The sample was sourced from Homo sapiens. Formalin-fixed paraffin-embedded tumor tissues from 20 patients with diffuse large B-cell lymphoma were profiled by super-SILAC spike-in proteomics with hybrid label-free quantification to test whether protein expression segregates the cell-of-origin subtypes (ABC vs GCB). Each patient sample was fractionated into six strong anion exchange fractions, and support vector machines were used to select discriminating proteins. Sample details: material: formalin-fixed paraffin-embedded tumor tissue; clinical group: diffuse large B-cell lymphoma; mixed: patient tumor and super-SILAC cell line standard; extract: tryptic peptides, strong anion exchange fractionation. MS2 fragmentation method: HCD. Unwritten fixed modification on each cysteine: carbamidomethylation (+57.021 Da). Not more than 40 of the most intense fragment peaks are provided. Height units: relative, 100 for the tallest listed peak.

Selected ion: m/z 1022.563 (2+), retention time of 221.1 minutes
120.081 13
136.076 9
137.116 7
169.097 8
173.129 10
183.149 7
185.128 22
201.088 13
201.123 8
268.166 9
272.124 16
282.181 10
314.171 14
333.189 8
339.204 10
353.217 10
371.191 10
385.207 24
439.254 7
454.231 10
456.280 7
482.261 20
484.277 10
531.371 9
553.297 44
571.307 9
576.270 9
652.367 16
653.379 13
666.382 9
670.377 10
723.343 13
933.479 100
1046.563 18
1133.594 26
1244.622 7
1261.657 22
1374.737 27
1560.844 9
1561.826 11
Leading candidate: LAEAVSVIQSIPIFNETGR - 99%
Modified residues: none
Chemical formula: C91H150N24O29
Bonds covered: 13 of 18
Protein's organism: Homo sapiens
Observed mass: 2043.111 Da
Residues the ladder does not order: L1-A2, P12-I13, N15-E16, T17-R19
Matched peaks:
- F immonium, 120.081
- internal-SI-CO, 173.129
- b2, 185.128
- internal-AE, 201.088
- internal-SI, 201.123
- internal-AEA, 272.124
- b3, 314.171
- y3, 333.189
- internal-AEAV, 371.191
- b4, 385.207
- a5, 456.280
- b5, 484.277
- b6-H2O, 553.297
- b6, 571.307
- y5, 576.270
- b7-H2O, 652.367
- b7, 670.377
- y6, 723.343
- y8, 933.479
- y9, 1046.563
- y10, 1133.594
- y11-NH3, 1244.622
- y11, 1261.657
- y12, 1374.737
- y14, 1560.844